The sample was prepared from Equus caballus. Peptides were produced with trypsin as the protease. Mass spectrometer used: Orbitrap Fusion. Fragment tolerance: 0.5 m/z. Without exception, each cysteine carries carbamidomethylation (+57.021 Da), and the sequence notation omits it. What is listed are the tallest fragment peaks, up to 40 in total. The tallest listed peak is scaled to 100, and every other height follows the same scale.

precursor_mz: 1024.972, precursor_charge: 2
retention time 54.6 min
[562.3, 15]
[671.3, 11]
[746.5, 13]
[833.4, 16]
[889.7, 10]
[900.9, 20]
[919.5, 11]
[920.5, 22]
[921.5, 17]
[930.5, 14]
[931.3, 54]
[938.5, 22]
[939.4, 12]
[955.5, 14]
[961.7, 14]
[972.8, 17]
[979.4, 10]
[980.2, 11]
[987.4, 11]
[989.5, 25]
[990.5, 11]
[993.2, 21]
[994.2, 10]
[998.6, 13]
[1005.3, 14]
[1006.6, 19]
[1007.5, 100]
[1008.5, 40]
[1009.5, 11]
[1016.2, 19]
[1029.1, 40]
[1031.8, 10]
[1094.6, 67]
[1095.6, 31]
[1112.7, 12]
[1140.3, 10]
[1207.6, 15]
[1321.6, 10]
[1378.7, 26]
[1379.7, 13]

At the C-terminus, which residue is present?
Lysine (K)

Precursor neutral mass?
2047.929 Da. Working: subtract the proton mass 1.00728 from the m/z, then multiply by 2.

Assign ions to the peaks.
  1007.5 y10
  1094.6 y11
  1008.5 y10 13C
  1095.6 y11 13C
  1378.7 y14
  989.5 y10-18
  938.5 b8-17
  920.5 y9
  1016.2 prec-18^2
  833.4 y8
  1207.6 y12
  562.3 y5
  955.5 b8
  746.5 y7
  1379.7 y14 13C
  939.4 b8-17 13C
  671.3 b5
  1321.6 y13

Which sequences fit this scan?
- FFDNFGNLSSSSAIM[Oxidation]GNPK, very strong, 99%

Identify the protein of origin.
Globin B1 (LOC100068926, F6RF57), residues 42 to 60.

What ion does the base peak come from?
It is y10 at m/z 1007.5: the last 10 residues (SSSAIMGNPK), charge 1+.